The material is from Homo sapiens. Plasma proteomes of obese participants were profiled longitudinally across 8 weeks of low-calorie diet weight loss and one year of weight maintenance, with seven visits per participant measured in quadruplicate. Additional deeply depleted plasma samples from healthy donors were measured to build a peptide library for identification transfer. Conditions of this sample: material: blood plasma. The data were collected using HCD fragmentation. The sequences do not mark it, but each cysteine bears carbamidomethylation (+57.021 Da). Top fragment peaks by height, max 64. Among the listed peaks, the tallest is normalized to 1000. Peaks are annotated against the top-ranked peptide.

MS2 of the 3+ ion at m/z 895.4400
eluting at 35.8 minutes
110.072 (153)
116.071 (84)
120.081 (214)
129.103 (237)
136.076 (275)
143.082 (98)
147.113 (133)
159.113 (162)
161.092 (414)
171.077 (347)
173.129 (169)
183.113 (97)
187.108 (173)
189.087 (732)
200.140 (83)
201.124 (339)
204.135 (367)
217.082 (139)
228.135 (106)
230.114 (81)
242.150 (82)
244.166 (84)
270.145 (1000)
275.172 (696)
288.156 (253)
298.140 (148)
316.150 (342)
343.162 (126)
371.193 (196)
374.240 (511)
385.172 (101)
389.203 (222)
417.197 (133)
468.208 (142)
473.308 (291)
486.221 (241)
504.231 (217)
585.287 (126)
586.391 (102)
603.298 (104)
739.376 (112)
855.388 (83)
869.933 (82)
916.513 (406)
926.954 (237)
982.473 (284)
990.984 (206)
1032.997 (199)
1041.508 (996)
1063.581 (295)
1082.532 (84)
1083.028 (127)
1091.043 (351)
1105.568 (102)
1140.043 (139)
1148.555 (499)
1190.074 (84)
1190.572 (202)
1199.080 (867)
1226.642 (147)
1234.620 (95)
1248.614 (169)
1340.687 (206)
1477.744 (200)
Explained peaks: 147.113 is y1 +K, 204.135 is y2 +G, 275.172 is y3 +A, 374.240 is y4 +V, 473.308 is y5 +V, 586.391 is y6 +I, 916.513 is y10, 1063.581 is y11 +F, 1226.642 is y12 +Y, 1340.687 is y13 +N, 1477.744 is y14 +H, 739.376 is y14(2+), 869.933 is y16(2+) +NF, 926.954 is y17(2+) +N, 990.984 is y18(2+) +Q, 1041.508 is y19(2+) +T, 1091.043 is y20(2+) +V, 1148.555 is y21(2+) +D, 1199.080 is y22(2+) +T, 1248.614 is y23(2+) +V, 189.087 is b2 +TS, 288.156 is b3 +V, 389.203 is b4 +T, 504.231 is b5 +D, 603.298 is b6 +V, 129.103 is y1-18, 187.108 is y2-17, 982.473 is y18-17(2+), 1032.997 is y19-17(2+), 1082.532 is y20-17(2+), 1140.043 is y21-17(2+), 1190.074 is y22-18(2+), 1190.572 is y22-17(2+), 171.077 is b2-18, 270.145 is b3-18, 371.193 is b4-18, 486.221 is b5-18, 585.287 is b6-18, 161.092 is a2, 173.129 is internal-VT-28, 183.113 is internal-VT-18, 201.124 is internal-VT, 217.082 is internal-TD, 228.135 is internal-VAG, 230.114 is internal-TQ, 298.140 is internal-VTD-18, 316.150 is internal-VTD, 417.197 is internal-TDVT, 110.072 is immonium H, 120.081 is immonium F, 136.076 is immonium Y, 1083.028 is y20-17(2+)+i
Sequences that fit:
- TSVTDVTQNNFHNYFGGSEIVVAGK [0.99]
Mods: none
Elemental formula: C118H178N32O40
Monoisotopic mass: 2683.2878 Da
Share of listed intensity explained: 92%
Bonds covered: 19 of 24
Source protein: Inter-alpha-trypsin inhibitor heavy chain H2 (ITIH2, P19823)
Residues: 508-532
Species: Homo sapiens
Measured neutral mass: 2683.298 Da
Order taken from the database: T1-S2, N10-F11, G16-E19